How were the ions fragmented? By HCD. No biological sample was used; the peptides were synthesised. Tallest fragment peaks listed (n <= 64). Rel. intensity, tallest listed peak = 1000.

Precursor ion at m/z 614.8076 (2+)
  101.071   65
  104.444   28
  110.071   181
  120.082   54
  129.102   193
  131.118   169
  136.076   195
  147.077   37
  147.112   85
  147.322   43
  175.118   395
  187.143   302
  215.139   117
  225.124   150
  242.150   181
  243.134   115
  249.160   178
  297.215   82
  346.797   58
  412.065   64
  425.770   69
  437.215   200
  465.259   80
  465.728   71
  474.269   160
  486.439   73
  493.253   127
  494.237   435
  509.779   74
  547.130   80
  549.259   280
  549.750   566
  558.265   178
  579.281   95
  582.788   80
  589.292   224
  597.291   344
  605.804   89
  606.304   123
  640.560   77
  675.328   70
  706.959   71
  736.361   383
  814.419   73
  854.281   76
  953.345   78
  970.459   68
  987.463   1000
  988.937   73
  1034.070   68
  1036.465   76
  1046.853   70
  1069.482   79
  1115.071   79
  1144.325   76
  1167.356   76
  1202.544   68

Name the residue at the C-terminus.
Arginine, i.e. R.

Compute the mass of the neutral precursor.
1227.601 Da, found by subtracting 1.00728 from the m/z and multiplying the difference by 2.

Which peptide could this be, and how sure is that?
LQGGHFDLADR
ID confidence: very high, 99%
Not ruled out: none found

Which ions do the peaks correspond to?
175.118 y1, 474.269 y4, 589.292 y5, 736.361 y6, 437.215 y7^2, 465.728 y8^2, 987.463 y9, 494.237 y9^2, 558.265 y10^2, 242.150 b2, 493.253 b5, 549.259 y10-H2O^2, 549.750 y10-NH3^2, 225.124 b2-NH3, 465.259 a5, 605.804 precursor-H2O^2, 606.304 precursor-NH3^2, 101.071 Imm-Q, 110.071 Imm-H, 120.082 Imm-F

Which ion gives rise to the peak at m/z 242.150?
The peak at m/z 242.150 comes from b2, that is, the first 2 residues (LQ), charge 1+.

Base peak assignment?
m/z 987.463 represents y9, namely the last 9 residues (GGHFDLADR), charge 1+.

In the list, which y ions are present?
y1, y4, y5, y6, y7, y8, y9 and y10.